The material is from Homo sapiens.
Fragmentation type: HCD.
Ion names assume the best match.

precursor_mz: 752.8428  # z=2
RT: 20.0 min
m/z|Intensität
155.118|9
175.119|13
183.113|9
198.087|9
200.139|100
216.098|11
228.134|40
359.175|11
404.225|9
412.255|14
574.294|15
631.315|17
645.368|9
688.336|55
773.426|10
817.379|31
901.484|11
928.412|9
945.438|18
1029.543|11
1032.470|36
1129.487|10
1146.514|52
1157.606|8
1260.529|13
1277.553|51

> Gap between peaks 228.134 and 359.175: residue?
Measured gap 131.041 versus residue mass 131.040: a match to methionine (M).

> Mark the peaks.
175.119 [y1 +R] | 574.294 [y5] | 631.315 [y6 +G] | 688.336 [y7 +G] | 817.379 [y8 +E] | 945.438 [y9 +Q] | 1032.470 [y10 +S] | 1146.514 [y11 +N] | 1277.553 [y12 +M] | 228.134 [b2 +NI] | 359.175 [b3 +M] | 928.412 [y9-NH3] | 1129.487 [y11-NH3] | 1260.529 [y12-NH3] | 200.139 [a2] | 198.087 [int SQ-H2O] | 216.098 [int SQ]

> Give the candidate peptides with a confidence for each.
- NIMNSQEGGPSSQR - confident

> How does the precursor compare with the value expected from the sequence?
Compared with the calculated m/z (752.8441), the error amounts to -1.7 ppm.